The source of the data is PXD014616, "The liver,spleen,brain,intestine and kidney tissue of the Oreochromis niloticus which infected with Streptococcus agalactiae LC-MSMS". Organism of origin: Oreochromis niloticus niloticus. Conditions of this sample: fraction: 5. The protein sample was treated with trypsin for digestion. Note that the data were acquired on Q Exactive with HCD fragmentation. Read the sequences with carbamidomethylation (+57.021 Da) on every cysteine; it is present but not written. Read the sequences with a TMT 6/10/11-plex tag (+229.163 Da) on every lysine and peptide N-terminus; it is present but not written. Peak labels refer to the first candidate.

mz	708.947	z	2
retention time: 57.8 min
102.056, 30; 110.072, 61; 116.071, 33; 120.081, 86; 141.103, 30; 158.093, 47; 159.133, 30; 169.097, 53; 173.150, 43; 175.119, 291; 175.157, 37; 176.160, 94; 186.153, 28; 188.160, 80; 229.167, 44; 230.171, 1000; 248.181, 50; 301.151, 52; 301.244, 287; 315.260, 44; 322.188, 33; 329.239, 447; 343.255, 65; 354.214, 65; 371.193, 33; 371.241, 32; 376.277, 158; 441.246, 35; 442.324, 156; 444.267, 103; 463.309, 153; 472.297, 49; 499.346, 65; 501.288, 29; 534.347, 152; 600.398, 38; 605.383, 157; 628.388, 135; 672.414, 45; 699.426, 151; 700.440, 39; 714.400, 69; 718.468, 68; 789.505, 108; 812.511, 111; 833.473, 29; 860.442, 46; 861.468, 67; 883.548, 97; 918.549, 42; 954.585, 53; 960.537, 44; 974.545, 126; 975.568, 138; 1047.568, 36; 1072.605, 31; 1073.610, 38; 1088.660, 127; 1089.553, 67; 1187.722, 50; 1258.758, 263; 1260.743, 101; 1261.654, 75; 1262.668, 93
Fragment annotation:
  376.28 y1 +K
  463.31 y2 +S
  534.35 y3 +A
  605.38 y4 +A
  718.47 y5 +L
  789.51 y6 +A
  918.55 y7 +E
  975.57 y8 +G
  1088.66 y9 +L
  329.24 b1 +V
  442.32 b2 +L
  499.35 b3 +G
  628.39 b4 +E
  699.43 b5 +A
  812.51 b6 +L
  883.55 b7 +A
  954.59 b8 +A
  301.24 a1
  700.44 prec-NH3²⁺
  371.19 int. LGEA
  102.06 imm(E)
  230.17 cleaved tag
Likeliest peptide: VLGEALAASK - high, 99%
Molecular formula: C58[13C]8H115N13[15N]2O18
Calculated mass: 1415.8754 Da
Explained intensity: 58%
Cleavages seen: 9 of 9
Organism: Oreochromis niloticus
Precursor neutral mass: 1415.879 Da